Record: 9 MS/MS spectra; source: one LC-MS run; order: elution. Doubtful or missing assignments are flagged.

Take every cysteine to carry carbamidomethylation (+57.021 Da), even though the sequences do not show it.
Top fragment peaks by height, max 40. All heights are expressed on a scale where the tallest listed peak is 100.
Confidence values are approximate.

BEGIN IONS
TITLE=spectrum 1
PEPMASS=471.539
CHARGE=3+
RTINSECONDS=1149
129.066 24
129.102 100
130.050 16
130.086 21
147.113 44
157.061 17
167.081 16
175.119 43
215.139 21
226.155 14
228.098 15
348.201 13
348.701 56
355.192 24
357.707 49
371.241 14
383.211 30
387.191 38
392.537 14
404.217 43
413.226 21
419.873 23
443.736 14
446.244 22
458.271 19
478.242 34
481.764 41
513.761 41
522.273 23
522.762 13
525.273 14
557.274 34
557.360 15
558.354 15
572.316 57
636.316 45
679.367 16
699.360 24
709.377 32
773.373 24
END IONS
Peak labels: 175.119 (y1), 355.192 (y6-CH4SO^2), 371.241 (y3-CH4SO), 387.191 (y6^2), 443.736 (y7^2), 458.271 (y4-CH4SO), 478.242 (y8-H3PO4^2), 513.761 (y9-H3PO4^2), 522.273 (y4), 557.274 (y10-H3PO4^2), 572.316 (y5-CH4SO), 636.316 (y5), 709.377 (y6-CH4SO), 773.373 (y6)
Candidate: GGSSAS(ph)LHNSLM(ox)R
Chance of being right: 90%
Not ruled out: GGSS(ph)ASLHNSLM(ox)R, probability 5%
Positional isomers that this scan does not fully resolve.

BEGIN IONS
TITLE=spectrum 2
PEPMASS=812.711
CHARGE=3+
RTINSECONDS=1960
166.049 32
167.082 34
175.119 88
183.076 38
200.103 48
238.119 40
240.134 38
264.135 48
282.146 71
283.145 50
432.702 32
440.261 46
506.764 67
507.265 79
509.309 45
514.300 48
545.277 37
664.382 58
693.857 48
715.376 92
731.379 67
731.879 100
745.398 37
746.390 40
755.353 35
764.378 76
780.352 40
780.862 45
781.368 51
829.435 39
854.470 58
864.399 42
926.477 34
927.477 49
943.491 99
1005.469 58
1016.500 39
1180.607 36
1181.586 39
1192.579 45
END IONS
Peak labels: 175.119 (y1), 240.134 (b3), 264.135 (internal SPP-H2O), 282.146 (internal SPP), 506.764 (y10-H3PO4^2), 507.265 (y10-H3PO4^2 M+1), 545.277 (y5), 731.379 (y15-H3PO4^2), 731.879 (y15-H3PO4^2 M+1), 745.398 (y7), 780.352 (y15^2), 926.477 (y9-NH3), 943.491 (y9), 1180.607 (y12-H3PO4)
Candidate: AAPTTSSSSSPPSPAS(ph)PTSLNQGAR
Chance of being right: 85%
Not ruled out: other, probability 15%

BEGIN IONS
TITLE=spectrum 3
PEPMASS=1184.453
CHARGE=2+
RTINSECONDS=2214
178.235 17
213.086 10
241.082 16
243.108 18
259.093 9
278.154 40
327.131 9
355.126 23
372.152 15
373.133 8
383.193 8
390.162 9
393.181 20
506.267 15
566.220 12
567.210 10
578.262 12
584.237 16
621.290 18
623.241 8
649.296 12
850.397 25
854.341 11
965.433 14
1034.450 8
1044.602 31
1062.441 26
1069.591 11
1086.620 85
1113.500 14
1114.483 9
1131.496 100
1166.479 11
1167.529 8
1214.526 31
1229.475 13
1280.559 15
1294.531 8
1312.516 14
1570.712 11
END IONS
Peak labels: 241.082 (b2-H2O), 243.108 (internal NQ), 259.093 (b2), 278.154 (y2), 355.126 (b3-H2O), 372.152 (internal ENQ), 373.133 (b3), 393.181 (y3), 506.267 (y4), 584.237 (b5-H2O), 621.290 (y5), 850.397 (y7), 965.433 (y8), 1034.450 (y9-H3PO4), 1131.496 (y10-H3PO4), 1229.475 (y10), 1312.516 (y11-H3PO4)
Candidate: EENQTGPTTT(ph)PS(ph)DTQDLDMK
Chance of being right: 85%
Not ruled out: EENQT(ph)GPTTTPS(ph)DTQDLDMK, probability 5%; EENQTGPT(ph)TTPS(ph)DTQDLDMK, probability 5%
Positional isomers that this scan does not fully resolve.

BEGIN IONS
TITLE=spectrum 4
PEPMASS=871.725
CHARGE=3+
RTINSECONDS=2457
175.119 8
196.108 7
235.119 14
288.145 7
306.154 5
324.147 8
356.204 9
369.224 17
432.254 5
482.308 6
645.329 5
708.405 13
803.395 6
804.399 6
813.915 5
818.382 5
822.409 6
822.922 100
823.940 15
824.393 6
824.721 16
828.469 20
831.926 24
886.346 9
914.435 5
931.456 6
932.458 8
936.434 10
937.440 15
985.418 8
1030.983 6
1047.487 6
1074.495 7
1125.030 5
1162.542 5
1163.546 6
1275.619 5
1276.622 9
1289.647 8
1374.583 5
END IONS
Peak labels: 886.346 (y8), 937.440 (y18^2), 985.418 (y9)
Candidate: TS(ph)PTSGEGTRPGGIIHVYGDDSSDK
Chance of being right: 35%
Not ruled out: T(ph)SPTSGEGTRPGGIIHVYGDDSSDK, probability 10%; TSPTS(ph)GEGTRPGGIIHVYGDDSSDK, probability 5%; TSPT(ph)SGEGTRPGGIIHVYGDDSSDK, probability 5%; other, probability 45%
Positional isomers that this scan does not fully resolve.

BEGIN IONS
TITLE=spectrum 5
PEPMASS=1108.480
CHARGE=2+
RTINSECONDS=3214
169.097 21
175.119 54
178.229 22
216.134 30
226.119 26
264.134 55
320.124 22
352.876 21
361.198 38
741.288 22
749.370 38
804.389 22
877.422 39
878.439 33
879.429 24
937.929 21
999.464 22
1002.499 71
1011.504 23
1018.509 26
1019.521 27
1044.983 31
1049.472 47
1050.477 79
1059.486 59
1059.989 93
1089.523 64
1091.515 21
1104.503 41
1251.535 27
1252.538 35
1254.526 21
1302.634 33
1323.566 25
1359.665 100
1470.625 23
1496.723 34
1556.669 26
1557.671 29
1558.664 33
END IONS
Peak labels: 175.119 (y1), 320.124 (b3-H3PO4), 361.198 (y2), 1002.499 (y8), 1059.486 (prec-H3PO4^2), 1059.989 (prec-H3PO4^2 M+1), 1089.523 (y9), 1302.634 (y12), 1359.665 (y13), 1496.723 (y14)
Candidate: S(ph)SYSSQHGGGVSPQSLSEWR
Chance of being right: 45%
Not ruled out: SSYSS(ph)QHGGGVSPQSLSEWR, probability 20%; SSYS(ph)SQHGGGVSPQSLSEWR, probability 10%; SS(ph)YSSQHGGGVSPQSLSEWR, probability 10%
Positional isomers that this scan does not fully resolve.

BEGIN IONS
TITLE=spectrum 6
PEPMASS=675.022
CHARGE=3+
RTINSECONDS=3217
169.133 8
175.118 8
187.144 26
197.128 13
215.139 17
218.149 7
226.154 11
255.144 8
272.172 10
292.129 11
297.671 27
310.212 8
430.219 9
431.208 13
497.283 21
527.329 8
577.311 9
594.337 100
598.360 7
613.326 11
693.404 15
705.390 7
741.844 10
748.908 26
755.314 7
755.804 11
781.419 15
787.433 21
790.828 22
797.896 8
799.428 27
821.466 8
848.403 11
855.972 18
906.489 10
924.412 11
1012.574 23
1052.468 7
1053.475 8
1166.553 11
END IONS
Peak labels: 187.144 (a2), 197.128 (b2-H2O), 215.139 (b2), 218.149 (y2), 310.212 (b3-H2O), 705.390 (b14-H3PO4^2), 748.908 (y15-H3PO4^2), 787.433 (y8), 797.896 (y15^2), 799.428 (y16-H3PO4^2), 855.972 (y17-H3PO4^2), 906.489 (y18-H3PO4^2), 1012.574 (y10)
Candidate: LTLTSS(ph)QSLPKPSSQGLAK
Chance of being right: 45%
Not ruled out: LTLTSSQS(ph)LPKPSSQGLAK, probability 40%; other, probability 15%
Positional isomers that this scan does not fully resolve.

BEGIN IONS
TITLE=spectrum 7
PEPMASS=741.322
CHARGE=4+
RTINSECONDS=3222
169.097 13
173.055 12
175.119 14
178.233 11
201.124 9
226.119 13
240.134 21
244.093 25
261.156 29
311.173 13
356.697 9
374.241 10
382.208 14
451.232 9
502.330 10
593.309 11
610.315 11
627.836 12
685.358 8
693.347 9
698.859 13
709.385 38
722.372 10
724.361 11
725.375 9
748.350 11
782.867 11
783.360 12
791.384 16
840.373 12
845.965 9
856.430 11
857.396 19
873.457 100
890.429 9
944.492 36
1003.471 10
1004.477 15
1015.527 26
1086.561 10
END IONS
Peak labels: 173.055 (b2), 244.093 (b3), 261.156 (y3), 374.241 (y4), 502.330 (y5), 593.309 (y11-H3PO4^2), 698.859 (y13-H3PO4^2), 840.373 (b9-NH3), 857.396 (b9)
Candidate: GDAAGDKLELSEDS(ph)PNS(ph)EQELDKIGGK
Chance of being right: 70%
Not ruled out: GDAAGDKLELS(ph)EDSPNS(ph)EQELDKIGGK, probability 20%
Positional isomers that this scan does not fully resolve.

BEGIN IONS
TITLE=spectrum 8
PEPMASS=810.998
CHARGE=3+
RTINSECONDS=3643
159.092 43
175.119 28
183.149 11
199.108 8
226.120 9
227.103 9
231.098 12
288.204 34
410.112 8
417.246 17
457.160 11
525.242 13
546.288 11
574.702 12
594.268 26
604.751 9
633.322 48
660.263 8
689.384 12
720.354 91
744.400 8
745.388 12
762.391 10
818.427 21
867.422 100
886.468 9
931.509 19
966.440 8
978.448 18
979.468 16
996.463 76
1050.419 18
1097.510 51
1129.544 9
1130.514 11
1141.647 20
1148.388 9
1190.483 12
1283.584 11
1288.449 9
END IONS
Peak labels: 159.092 (W immonium), 175.119 (y1), 199.108 (internal PE-CO), 227.103 (internal PE), 231.098 (internal TE), 288.204 (y2), 417.246 (y3), 457.160 (internal PEDD), 525.242 (b5), 546.288 (y4), 574.702 (b10^2), 594.268 (b6-H3PO4), 633.322 (y5), 720.354 (y6), 867.422 (y7), 978.448 (y8-H2O), 996.463 (y8), 1050.419 (b10-H3PO4), 1097.510 (y9), 1148.388 (b10), 1283.584 (y10)
Candidate: SDKGHS(ph)PEDDWTEFSSEEIR
Chance of being right: 98%

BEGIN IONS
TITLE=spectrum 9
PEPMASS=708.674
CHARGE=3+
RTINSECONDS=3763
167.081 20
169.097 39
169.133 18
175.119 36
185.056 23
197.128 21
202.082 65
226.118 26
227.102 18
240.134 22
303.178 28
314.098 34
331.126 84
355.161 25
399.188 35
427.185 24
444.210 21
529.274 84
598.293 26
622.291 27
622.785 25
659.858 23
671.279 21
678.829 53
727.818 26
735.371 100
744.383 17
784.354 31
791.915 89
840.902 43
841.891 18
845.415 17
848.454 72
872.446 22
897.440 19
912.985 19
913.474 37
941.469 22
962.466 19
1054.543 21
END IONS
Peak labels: 175.119 (y1), 185.056 (b2-NH3), 202.082 (b2), 227.102 (internal PE), 303.178 (y2), 314.098 (b3-NH3), 331.126 (b3), 355.161 (internal PEQ), 427.185 (b4-NH3), 444.210 (b4), 529.274 (y4), 598.293 (y5-H3PO4), 622.291 (y11-H3PO4^2), 671.279 (y11^2), 678.829 (y12-H3PO4^2), 727.818 (y12^2), 735.371 (y13-H3PO4^2), 784.354 (y13^2), 791.915 (y14-H3PO4^2), 840.902 (y14^2), 848.454 (y15-H3PO4^2), 897.440 (y15^2), 912.985 (y16-H3PO4^2)
Candidate: SNELLLLTSREGDS(ph)PEQR
Chance of being right: 98%

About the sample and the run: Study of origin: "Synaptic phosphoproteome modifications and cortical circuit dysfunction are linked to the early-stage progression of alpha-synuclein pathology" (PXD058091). Species: Mus musculus. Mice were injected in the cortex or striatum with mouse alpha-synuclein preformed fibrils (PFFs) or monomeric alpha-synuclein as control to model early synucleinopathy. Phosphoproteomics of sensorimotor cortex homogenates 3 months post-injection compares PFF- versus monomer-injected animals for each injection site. Recorded for this sample: strain: C57; material: sensorimotor cortex homogenate; treatment: monomeric alpha-synuclein (control); time: 3 months post-injection; extract: phosphopeptide enrichment (PolyMAC). Digestion was done with trypsin. These are HCD spectra acquired on Orbitrap Fusion Lumos.